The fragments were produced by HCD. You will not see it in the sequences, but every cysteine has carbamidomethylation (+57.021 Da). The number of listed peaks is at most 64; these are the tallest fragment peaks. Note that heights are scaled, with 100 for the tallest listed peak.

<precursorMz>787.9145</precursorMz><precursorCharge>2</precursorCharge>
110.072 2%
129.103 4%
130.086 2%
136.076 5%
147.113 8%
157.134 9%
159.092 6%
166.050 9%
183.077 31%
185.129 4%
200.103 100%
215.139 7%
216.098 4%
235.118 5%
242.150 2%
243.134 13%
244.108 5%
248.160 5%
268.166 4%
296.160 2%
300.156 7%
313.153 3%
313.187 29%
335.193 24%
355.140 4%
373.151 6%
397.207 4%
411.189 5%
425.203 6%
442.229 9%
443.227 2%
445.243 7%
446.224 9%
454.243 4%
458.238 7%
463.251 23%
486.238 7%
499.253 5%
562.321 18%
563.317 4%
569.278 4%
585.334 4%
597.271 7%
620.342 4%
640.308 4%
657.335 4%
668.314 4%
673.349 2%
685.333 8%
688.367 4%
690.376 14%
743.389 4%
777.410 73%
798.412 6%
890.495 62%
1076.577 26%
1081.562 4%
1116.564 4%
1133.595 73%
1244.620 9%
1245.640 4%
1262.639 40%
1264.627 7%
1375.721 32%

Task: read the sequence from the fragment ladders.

The precursor m/z of 787.9145 at charge 2+ translates to a neutral mass of 1573.814 Da.

y-ion series, C-terminus onward, starting at 19.018 (water plus a proton):
y1 147.113: +128.095 = K
y2 248.160: +101.047 = T
y3 335.193: +87.033 = S
y4 463.251: +128.058 = Q
y5 562.321: +99.070 = V
y6 690.376: +128.055 = Q
y7 777.410: +87.034 = S
y8 890.495: +113.085 = L/I
y9 1076.577: +186.082 = W
y10 1133.595: +57.018 = G
y11 1262.639: +129.044 = E
y12 1375.721: +113.082 = L/I
How far from the last y ion to MH+? 199.10 = a gap (could be A + Q, in either order)

Starting from a proton (1.007), the b series reads from the N-terminus:
b2 200.103: +199.096 = a gap (could be A + Q, in either order)
b3 313.187: +113.084 = L/I
b4 442.229: +129.042 = E
b5 499.253: +57.024 = G
b6 685.333: +186.080 = W
b7 798.412: +113.079 = L/I

These steps get as far as [199.096 Da]LEGWLSQVQSTK, leaving the gaps open. Leu and Ile weigh the same, so both are written L.

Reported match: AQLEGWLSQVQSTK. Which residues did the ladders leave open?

199.096: AQ, 199.096 by calculation
Peptide mass: 1573.810 Da (calculated).

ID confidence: firm, 99%
Annotation: 129.103 = y1-H2O, 130.086 = y1-NH3, 147.113 = y1, 159.092 = imm. W, 183.077 = b2-NH3, 200.103 = b2, 215.139 = int(LE-CO), 216.098 = int(SQ), 242.150 = int(QL), 243.134 = int(LE), 244.108 = int(GW), 248.160 = y2, 296.160 = b3-NH3, 300.156 = int(LEG), 313.187 = b3, 335.193 = y3, 355.140 = int(EGW-H2O), 373.151 = int(EGW), 425.203 = b4-NH3, 442.229 = b4, 443.227 = int(SQVQ), 445.243 = y4-H2O, 446.224 = y4-NH3, 463.251 = y4, 486.238 = int(LEGW), 499.253 = b5, 562.321 = y5, 657.335 = a6, 673.349 = y6-NH3, 685.333 = b6, 688.367 = y12++, 690.376 = y6, 743.389 = y13-H2O++, 777.410 = y7, 798.412 = b7, 890.495 = y8, 1076.577 = y9, 1116.564 = y10-NH3, 1133.595 = y10, 1244.620 = y11-H2O, 1262.639 = y11, 1375.721 = y12